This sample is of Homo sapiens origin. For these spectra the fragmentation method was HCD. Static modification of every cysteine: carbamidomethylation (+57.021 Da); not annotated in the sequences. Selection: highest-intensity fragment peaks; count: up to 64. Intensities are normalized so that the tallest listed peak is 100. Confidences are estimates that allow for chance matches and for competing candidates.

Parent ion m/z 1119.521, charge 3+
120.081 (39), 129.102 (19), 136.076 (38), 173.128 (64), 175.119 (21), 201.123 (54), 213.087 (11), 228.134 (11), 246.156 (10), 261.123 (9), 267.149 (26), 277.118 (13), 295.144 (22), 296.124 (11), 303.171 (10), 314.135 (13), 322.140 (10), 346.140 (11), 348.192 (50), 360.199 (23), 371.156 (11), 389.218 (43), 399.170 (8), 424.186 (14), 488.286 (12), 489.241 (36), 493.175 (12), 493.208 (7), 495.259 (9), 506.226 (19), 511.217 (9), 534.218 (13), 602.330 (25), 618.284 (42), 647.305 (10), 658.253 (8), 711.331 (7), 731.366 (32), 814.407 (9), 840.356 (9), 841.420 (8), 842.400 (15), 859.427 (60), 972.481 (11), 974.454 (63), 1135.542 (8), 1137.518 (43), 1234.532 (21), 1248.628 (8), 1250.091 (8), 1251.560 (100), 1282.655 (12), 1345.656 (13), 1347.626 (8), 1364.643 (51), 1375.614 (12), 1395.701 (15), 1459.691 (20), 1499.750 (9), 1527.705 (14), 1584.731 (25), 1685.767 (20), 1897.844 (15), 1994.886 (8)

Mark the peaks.
175.12,y1 +R
246.16,y2 +A
360.20,y3 +N
489.24,y4 +E
618.28,y5 +E
731.37,y6 +L
859.43,y7 +Q
974.45,y8 +D
1137.52,y9 +Y
1251.56,y10 +N
1364.64,y11 +I
1527.71,y12 +Y
1584.73,y13 +G
1685.77,y14 +T
1897.84,y16 +PD
1250.09,y21^2
201.12,b2 +SI
348.19,b3 +F
495.26,b4 +F
711.33,b6 +ES
1345.66,b11
1459.69,b12 +N
841.42,y7-18
842.40,y7-17
1234.53,y10-17
1347.63,y11-17
1994.89,y17-17
840.36,b7-18
1395.70,b12-64
173.13,a2
213.09,internal PD
228.13,internal IN
261.12,internal PY
267.15,internal FF-28
277.12,internal FE
295.14,internal FF
296.12,internal PDT-18
314.14,internal PDT
322.14,internal TGY
371.16,internal PDTG
389.22,internal PYK
424.19,internal FFE
488.29,internal PYKV
506.23,internal INYD
511.22,internal FFES
534.22,internal PDTGY
602.33,internal PYKVN
647.31,internal PDTGYI
120.08,immonium F
136.08,immonium Y

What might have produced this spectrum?
SIFFESM[Oxidation]PYKVNPDTGYINYDQLEENAR
Posterior probability: 99%